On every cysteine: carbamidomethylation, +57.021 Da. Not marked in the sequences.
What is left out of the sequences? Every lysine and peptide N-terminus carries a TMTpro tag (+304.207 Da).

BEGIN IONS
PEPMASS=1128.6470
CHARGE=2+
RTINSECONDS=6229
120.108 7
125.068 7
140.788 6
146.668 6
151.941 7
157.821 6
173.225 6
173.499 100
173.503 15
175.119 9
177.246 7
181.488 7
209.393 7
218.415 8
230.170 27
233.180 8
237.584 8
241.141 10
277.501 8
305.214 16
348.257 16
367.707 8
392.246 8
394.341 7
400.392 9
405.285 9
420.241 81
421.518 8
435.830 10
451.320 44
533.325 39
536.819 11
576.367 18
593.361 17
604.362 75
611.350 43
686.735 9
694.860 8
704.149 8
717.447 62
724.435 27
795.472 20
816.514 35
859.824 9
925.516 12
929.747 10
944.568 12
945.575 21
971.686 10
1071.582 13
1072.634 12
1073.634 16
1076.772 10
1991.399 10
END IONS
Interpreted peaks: 451.320 y1+ +K | 611.350 y2+ +C | 724.435 y3+ +L | 795.472 y4+ +A | 1071.582 y6+ +FE | 420.241 b1+ +D | 533.325 b2+ +I | 604.362 b3+ +A | 717.447 b4+ +L | 816.514 b5+ +V | 944.568 b6+ +Q | 1072.634 b7+ +Q | 392.246 a1+ | 576.367 a3+ | 305.214 cleaved tag
Rank 1: DIALVQQLFEALCK [firm, 99%]
Formula: C90[13C]14H172N20[15N]4O28S; Precursor error: -2.2 ppm; Cleavages seen: 12 of 13; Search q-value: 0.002; Measured neutral mass: 2255.279 Da

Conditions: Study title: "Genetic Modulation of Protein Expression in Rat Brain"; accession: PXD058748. Species sampled: Rattus norvegicus. The sample: material: whole brain. The enzyme used for digestion was trypsin. Peptides were fragmented with HCD and the spectra were recorded on Orbitrap Fusion.